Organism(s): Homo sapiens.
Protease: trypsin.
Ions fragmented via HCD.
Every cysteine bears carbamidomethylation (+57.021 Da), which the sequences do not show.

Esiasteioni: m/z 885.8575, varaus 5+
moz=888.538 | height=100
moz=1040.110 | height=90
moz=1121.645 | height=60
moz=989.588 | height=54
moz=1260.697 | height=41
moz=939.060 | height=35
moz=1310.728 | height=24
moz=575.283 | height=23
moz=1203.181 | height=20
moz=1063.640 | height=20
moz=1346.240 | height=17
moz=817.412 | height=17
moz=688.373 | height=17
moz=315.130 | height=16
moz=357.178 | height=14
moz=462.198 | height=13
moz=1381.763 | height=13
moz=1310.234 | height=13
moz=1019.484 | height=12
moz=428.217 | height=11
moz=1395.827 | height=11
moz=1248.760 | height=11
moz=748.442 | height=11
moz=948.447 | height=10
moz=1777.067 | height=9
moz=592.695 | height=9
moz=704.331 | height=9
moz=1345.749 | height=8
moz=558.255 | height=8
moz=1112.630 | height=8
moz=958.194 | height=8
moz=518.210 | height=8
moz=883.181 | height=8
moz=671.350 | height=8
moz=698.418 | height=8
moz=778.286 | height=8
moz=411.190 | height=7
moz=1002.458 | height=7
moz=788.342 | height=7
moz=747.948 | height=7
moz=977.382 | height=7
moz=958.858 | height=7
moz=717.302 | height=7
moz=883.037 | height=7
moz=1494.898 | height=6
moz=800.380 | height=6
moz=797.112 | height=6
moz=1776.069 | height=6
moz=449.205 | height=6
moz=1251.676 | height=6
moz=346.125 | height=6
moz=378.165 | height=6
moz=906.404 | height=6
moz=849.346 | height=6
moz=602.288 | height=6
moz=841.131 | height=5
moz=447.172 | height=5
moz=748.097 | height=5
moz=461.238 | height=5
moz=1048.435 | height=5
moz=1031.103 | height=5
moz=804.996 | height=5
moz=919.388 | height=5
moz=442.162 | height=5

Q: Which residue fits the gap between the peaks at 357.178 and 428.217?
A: Observed 71.039, residue mass 71.037, matched to alanine (A).

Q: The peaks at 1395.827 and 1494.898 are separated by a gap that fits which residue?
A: Delta = 99.071; match: valine (V) (residue mass 99.068).

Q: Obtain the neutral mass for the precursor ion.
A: M = (m/z − 1.00728) × 5 = 4424.251 Da.

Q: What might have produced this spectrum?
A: INEAFIEMATTEDAQAAVDYYTTTPALVFGKPVRVHLSQK
Confidence: secure, 99%
Other possibilities: -

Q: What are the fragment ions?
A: int NEA (315.130), int TED (346.125), b3 (357.178), int VDY (378.165), b4-NH3 (411.190), b4 (428.217), int DYY (442.162), int TTED (447.172), int AVDY (449.205), int EAFI (461.238), int NEAF (462.198), b5-NH3 (558.255), b5 (575.283), y16+++ (592.695), b6 (688.373), y12++ (698.418), y13++ (747.948), y20+++ (748.097), b7-NH3 (800.380), b7 (817.412), y16++ (888.538), y17++ (939.060), b8 (948.447), y18++ (989.588), b9-NH3 (1002.458), b9 (1019.484), y19-H2O++ (1031.103), y19++ (1040.110), y9 (1063.640), y20-H2O++ (1112.630), y20++ (1121.645), y21++ (1203.181), y11 (1248.760), y22-H2O++ (1251.676), y22++ (1260.697), y23++ (1310.234), y23++ M+1 (1310.728), y24++ (1345.749), y24++ M+1 (1346.240), y12 (1395.827), y13 (1494.898), y16 (1776.069), y16 M+1 (1777.067)

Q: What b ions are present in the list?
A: b3, b4, b5, b6, b7, b8 and b9.

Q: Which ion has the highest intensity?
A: The ion y16++ accounts for m/z 888.538: the last 16 residues (PALVFGKPVRVHLSQK), charge 2+.

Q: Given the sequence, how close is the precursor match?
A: By calculation the m/z is 885.8545, which means an error of +3.4 ppm.

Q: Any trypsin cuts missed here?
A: 1 left uncut: after R34.